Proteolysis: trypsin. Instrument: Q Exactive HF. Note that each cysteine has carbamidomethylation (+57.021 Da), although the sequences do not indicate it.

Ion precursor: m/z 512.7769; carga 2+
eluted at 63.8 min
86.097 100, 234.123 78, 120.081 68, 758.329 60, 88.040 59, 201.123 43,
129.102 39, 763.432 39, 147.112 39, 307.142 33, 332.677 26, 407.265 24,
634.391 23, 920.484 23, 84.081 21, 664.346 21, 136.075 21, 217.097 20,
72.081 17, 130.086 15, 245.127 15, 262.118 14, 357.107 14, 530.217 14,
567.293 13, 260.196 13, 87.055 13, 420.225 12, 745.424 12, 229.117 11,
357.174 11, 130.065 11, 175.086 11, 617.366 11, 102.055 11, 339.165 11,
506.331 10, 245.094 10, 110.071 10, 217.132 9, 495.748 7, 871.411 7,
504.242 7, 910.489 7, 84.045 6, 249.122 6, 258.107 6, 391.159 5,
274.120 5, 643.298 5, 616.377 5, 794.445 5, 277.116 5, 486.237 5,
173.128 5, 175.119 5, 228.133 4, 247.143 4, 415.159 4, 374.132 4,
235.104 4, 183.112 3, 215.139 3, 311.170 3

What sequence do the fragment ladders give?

For precursor m/z 512.7769 and charge 2+: neutral mass 1023.539 Da.

The y ions, taken from the C-terminus, build up from water plus a proton (19.018):
y1 147.112: +128.094 = K
y2 260.196: +113.084 = L/I
y3 407.265: +147.069 = F
y4 506.331: +99.066 = V
y5 634.391: +128.060 = Q
y6 763.432: +129.041 = E
Spacing between the final y ion and MH+: 261.11 = possibly F + N (order not shown)

b ions in order from the N-terminus, measured from a proton (1.007):
b2 262.118: +261.111 = possibly F + N (order not shown)
b3 391.159: +129.041 = E

These steps get as far as [261.111 Da]EQVFLK, leaving the gaps open. Leu and Ile weigh the same, so both are written L.

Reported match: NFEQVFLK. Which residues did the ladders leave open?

Gap 261.111 -> NF (261.111)
Whole peptide: calculated 1023.539 Da, measured 1023.539.

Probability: 99%
Peak identities: 86.097 imm(L/I); 234.123 a2; 120.081 imm(F); 129.102 y1-H2O; 763.432 y6; 147.112 y1; 407.265 y3; 634.391 y5; 84.081 imm(K-NH3); 72.081 imm(V); 130.086 y1-NH3; 262.118 b2; 260.196 y2; 87.055 a1; 745.424 y6-H2O; 357.174 internal EQV; 617.366 y5-NH3; 102.055 imm(E); 339.165 internal EQV-H2O; 506.331 y4; 245.094 b2-NH3; 504.242 internal FEQV; 84.045 imm(E-H2O); 249.122 internal FE-CO; 258.107 internal EQ; 391.159 b3; 277.116 internal FE; 228.133 internal QV; 247.143 internal VF; 374.132 b3-NH3
Probable second peptide in the scan: DIEREDIPFICK, charge 3, m/z 512.26; its peaks: 229.117 b2; 307.142 y2; 420.225 y3; 567.293 y4; 643.298 b5; 664.346 y5; 758.329 b6; 871.411 b7